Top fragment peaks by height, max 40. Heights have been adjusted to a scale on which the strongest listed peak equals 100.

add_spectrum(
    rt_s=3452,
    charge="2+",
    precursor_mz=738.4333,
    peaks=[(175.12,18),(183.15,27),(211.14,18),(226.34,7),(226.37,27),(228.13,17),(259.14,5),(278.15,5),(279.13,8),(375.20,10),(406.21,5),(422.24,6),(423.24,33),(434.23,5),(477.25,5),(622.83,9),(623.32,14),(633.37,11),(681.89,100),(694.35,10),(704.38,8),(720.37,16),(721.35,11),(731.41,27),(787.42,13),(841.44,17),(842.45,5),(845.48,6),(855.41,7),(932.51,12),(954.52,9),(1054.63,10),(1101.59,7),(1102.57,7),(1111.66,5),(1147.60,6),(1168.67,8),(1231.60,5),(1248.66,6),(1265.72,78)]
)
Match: LPPGGPLLPSASLTR
Match probability: 0.99
Close rivals: -
Mods: none | Molecular formula: C67H114N18O19 | Monoisotopic mass: 1474.8508 Da | Mass error: +0.9 ppm | Explained intensity: 53% | Bonds covered: 7 of 14 | From protein: CREB-regulated transcription coactivator 1 (CRTC1, Q6UUV9) | Location: 392-406 | Species: Homo sapiens | Measured neutral mass: 1474.852 Da
Peak annotations: y1 = 175.12 | y7 = 731.41 | y10 = 1054.63 | y11 = 1111.66 | y12 = 1168.67 | y13 = 1265.72 | y13^2 = 633.37 | y14^2 = 681.89 | b2 = 211.14 | b5 = 422.24 | y2-NH3 = 259.14 | a2 = 183.15 | PPGGP internal = 406.21

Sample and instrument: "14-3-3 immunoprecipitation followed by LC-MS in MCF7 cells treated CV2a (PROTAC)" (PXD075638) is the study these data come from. The material is from Homo sapiens. Sample conditions: strain: MCF7; material: cells; extract: pan-14-3-3 immunoprecipitation. Digestion of the proteins employed trypsin. The spectra come from Orbitrap Exploris 480, and fragmentation was by HCD.